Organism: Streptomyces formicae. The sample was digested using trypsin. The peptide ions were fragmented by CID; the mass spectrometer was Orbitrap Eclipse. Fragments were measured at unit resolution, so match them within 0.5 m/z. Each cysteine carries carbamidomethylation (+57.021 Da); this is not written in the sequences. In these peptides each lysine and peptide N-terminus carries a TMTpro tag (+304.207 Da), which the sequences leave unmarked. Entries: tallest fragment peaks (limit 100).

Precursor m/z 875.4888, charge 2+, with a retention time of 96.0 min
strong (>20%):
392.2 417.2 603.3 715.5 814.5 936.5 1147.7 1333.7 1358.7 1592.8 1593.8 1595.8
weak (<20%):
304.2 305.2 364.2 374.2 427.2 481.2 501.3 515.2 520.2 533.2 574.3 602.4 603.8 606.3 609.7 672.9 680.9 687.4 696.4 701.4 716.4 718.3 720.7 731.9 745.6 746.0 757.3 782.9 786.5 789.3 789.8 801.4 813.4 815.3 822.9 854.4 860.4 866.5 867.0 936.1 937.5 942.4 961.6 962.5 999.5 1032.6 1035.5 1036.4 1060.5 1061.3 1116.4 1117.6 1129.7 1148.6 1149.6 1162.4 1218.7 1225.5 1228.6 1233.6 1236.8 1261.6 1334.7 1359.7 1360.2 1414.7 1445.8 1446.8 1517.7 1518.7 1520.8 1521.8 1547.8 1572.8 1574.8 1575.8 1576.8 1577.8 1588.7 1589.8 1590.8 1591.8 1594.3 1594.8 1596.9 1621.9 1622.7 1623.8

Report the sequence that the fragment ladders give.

Neutral precursor mass: 1748.963 Da, from m/z 875.4888 at charge 2+.

The y series is read from the C-terminus and starts from water plus a proton (19.018):
y(n) 417.2: +398.2 = an open gap
y(n) 603.3: +186.1 = tentatively W, or A + D, or E + G, or S + V, order unknown
y(n) 718.3: +115.0 = D
y(n) 789.3: +71.0 = A
y(n) 936.5: +147.2 = F
y(n) 1035.5: +99.0 = V
y(n) 1148.6: +113.1 = L/I
y(n) 1358.7: +210.1 = tentatively L/I + P, order unknown
The gap from the last y ion to the whole peptide (MH+) is 391.3, which corresponds to S with the terminal +304.21

b-ion series, N-terminus onward, starting at 1.007 (a proton):
b1 392.2: +391.2 = S with the terminal +304.21
b3 602.4: +210.2 = tentatively L/I + P, order unknown
b4 715.5: +113.1 = L/I
b5 814.5: +99.0 = V
b6 961.6: +147.1 = F
b7 1032.6: +71.0 = A
b8 1147.7: +115.1 = D
b9 1218.7: +71.0 = A
b10 1333.7: +115.0 = D
b11 1446.8: +113.1 = L/I
b12 1575.8: +129.0 = E
MH+ minus water minus the last b ion: 156.2 = R

From these steps alone: S[gap 210.2]LVFADADLER. Read L as L or I.

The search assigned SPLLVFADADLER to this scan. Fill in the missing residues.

Gap 210.2 -> PL (210.137)
Total: 1748.963 Da calculated, 1748.963 Da from the precursor.

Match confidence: 99%
Identified fragments:
a_1	364.2
b_1	392.2
y_3	417.2
a_3	574.3
b_3	602.4
y_5	603.3
y_6-NH3	701.4
b_4	715.5
b_4 13C	716.4
y_6	718.3
y_7	789.3
b_5	814.5
precursor-H2O++	866.5
y_8	936.5
y_8 13C	937.5
b_6	961.6
b_6 13C	962.5
b_7	1032.6
y_9	1035.5
y_9 13C	1036.4
b_8	1147.7
y_10	1148.6
y_10 13C	1149.6
b_9	1218.7
b_10	1333.7
b_10 13C	1334.7
y_12	1358.7
y_12 13C	1359.7
b_11	1446.8
b_12	1575.8
b_12 13C	1576.8